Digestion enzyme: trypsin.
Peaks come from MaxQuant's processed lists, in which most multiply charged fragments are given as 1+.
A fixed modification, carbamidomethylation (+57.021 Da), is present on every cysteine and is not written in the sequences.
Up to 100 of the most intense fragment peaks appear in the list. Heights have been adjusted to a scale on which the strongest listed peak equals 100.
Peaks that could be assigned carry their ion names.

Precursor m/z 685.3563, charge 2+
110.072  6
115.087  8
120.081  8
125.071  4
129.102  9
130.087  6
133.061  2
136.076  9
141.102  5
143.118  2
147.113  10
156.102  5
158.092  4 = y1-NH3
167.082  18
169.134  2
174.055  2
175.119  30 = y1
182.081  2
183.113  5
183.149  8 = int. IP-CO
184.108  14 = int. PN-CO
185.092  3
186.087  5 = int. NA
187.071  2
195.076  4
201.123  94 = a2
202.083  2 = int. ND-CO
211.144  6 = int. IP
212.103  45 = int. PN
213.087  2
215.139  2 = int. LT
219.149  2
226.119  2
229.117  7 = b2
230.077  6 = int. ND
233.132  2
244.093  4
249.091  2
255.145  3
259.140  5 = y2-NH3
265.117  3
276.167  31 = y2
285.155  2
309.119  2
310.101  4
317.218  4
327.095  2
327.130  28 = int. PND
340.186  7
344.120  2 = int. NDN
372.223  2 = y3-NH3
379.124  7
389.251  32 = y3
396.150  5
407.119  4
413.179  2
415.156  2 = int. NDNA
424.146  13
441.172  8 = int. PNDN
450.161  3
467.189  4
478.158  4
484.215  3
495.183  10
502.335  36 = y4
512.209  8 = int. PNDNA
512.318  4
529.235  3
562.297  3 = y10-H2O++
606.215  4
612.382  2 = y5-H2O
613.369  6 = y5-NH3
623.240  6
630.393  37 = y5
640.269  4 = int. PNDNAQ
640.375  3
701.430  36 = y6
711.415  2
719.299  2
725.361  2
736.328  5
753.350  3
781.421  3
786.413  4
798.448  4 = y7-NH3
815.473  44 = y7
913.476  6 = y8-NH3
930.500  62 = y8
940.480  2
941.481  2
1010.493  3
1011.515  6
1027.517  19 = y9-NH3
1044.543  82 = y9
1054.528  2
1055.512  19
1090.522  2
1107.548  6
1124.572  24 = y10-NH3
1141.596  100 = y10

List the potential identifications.
DIPNDNAQLLTR
Match confidence: 0.99
Alternative assignments: n/a

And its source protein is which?
Disintegrin and metalloproteinase domain-containing protein 12 isoform X1 (LOC118270259, A0A9R0EXR1, Spodoptera frugiperda), residues 327 to 338.

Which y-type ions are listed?
y1, y2, y3, y4, y5, y6, y7, y8, y9 and y10.

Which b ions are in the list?
b2.